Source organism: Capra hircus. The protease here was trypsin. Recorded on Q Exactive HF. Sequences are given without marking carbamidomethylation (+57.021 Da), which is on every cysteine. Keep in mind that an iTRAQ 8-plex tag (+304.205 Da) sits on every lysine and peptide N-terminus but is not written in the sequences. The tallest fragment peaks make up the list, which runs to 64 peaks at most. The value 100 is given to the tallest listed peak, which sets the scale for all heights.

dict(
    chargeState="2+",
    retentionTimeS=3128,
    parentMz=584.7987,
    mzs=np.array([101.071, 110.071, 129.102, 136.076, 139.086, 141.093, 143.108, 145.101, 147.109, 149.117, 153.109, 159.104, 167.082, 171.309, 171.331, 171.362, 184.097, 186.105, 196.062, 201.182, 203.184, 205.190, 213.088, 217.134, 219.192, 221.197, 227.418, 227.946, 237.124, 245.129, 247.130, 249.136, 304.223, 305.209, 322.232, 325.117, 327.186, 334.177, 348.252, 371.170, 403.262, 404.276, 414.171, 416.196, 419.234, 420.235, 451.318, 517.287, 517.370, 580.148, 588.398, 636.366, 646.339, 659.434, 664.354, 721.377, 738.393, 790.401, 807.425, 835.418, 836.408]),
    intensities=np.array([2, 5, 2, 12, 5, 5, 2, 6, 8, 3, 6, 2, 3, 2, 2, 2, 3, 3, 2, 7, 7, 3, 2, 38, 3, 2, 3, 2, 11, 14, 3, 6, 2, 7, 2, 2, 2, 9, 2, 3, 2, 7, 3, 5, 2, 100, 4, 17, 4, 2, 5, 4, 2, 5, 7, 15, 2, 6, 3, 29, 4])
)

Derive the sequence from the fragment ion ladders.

Neutral mass 1167.583 Da (precursor m/z 584.7987, 2+).

The b ions, taken from the N-terminus, build up from a proton (1.007):
b1 420.235: +419.228 = D with the terminal +304.21
b2 517.287: +97.052 = P
b3 664.354: +147.067 = F
b4 721.377: +57.023 = G
b5 835.418: +114.041 = N
Between the last b ion and the whole peptide (MH+ - H2O): 315.16 = unidentified residues

Putting the steps together: DPFGN(315.16 Da). This is not a full sequence.

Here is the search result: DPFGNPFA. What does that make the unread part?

Gap 315.16 -> PFA (315.158)
The peptide's calculated mass is 1167.587 Da.

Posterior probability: 95%
Peak identities: {"217.13": "int PF-CO", "237.12": "y2", "245.13": "int PF", "305.21": "cleaved tag", "334.18": "y3", "420.24": "b1", "517.29": "b2", "636.37": "a3", "646.34": "b3-H2O", "664.35": "b3", "721.38": "b4", "807.43": "a5", "835.42": "b5"}